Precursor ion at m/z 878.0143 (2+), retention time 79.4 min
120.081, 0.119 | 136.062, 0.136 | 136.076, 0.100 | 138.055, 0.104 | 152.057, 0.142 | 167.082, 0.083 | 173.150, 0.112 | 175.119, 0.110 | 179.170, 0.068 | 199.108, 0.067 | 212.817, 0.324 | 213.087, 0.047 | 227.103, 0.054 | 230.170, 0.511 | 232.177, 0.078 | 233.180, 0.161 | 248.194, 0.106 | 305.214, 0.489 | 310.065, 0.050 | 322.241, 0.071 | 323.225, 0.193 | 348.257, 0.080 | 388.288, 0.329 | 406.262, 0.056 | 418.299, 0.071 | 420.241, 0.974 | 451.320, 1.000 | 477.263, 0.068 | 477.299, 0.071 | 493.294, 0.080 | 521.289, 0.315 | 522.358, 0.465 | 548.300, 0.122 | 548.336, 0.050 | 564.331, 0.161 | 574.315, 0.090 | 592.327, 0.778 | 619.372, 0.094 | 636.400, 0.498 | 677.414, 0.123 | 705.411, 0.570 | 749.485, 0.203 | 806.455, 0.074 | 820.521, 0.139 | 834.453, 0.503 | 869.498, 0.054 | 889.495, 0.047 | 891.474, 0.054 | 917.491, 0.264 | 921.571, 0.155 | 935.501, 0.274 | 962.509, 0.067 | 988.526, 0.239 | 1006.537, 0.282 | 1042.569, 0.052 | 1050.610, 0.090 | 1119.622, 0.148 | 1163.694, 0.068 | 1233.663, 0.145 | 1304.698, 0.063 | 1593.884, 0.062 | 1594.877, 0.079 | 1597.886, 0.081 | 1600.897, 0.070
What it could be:
#1 [+304.2071]-DTALETALNAK[+304.2071], high, 99%
Modifications: a TMTpro tag on the N-terminus and a TMTpro tag on K11
Calculated mass: 1754.0071 Da
Error: +4.0 ppm
Intensity explained: 68%
Bonds covered: 10 of 10
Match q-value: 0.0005
Protein's organism: Mus musculus
Interpreted peaks: [(305.21, "cleaved tag"), (420.24, "b1+"), (451.32, "y1+"), (493.29, "a2+"), (521.29, "b2+"), (522.36, "y2+"), (564.33, "a3+"), (574.32, "b3-H2O+"), (592.33, "b3+"), (619.37, "y3-NH3+"), (636.40, "y3+"), (677.41, "a4+"), (705.41, "b4+"), (749.49, "y4+"), (806.46, "a5+"), (820.52, "y5+"), (834.45, "b5+"), (869.50, "parent-NH3++"), (917.49, "b6-H2O+"), (921.57, "y6+"), (935.50, "b6+"), (988.53, "b7-H2O+"), (1006.54, "b7+"), (1050.61, "y7+"), (1119.62, "b8+"), (1163.69, "y8+"), (1233.66, "b9+"), (1304.70, "b10+")]

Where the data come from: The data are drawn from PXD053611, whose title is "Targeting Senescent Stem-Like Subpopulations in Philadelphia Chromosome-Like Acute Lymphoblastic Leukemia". Sample origin: Mus musculus. The sample: run type: fraction series; material: leukemia cells from xenograft; health: CRLF2-rearranged Ph-like B-cell acute lymphoblastic leukemia; treatment: ruxolitinib in vivo; extract: TiO2 phosphopeptide enrichment; mixed channels: ruxolitinib 0, 3, 7, 28, 56 days in two xenograft models; fraction: 15. Enzyme: trypsin. Fragmentation: HCD; instrument: Q Exactive HF.